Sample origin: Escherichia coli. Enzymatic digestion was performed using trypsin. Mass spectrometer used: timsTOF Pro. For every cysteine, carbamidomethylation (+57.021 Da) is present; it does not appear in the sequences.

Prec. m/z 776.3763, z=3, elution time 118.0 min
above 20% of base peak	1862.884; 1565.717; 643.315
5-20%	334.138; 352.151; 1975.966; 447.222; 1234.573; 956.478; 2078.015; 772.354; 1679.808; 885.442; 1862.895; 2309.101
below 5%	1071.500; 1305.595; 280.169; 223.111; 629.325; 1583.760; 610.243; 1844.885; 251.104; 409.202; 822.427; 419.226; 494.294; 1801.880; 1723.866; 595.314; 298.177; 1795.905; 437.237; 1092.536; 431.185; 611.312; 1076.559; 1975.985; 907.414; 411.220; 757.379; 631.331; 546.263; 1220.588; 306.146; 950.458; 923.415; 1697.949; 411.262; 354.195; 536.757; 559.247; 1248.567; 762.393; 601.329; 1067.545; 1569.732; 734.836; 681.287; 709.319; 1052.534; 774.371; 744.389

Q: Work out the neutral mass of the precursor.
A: 2326.107 Da [(m/z − 1.00728) × 3].

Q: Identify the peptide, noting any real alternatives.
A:
  SYTLPSLPYAYDALEPHFDK (0.99)

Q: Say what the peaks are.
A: y(3) (409.202), y(4) (546.263), y(5) (643.315), y(6) (772.354), y(7) (885.442), y(8) (956.478), y(9) (1071.500), y(10) (1234.573), y(11) (1305.595), y(12)^2 (734.836), y(13) (1565.717), y(16) (1862.895), y(17) (1975.985), b(2) (251.104), b(3) (352.151), b(7) (762.393), y(13)-H2O^2 (774.371), y(16)-H2O (1844.885), y(16)-NH3^2 (923.415), b(3)-H2O (334.138), b(4)-H2O (447.222), b(7)-H2O (744.389), a(2) (223.111), int. LPS (298.177), int. ALEP (411.220), int. PYAYD (610.243), int. PSLPYA (629.325), int. PYAYDA (681.287)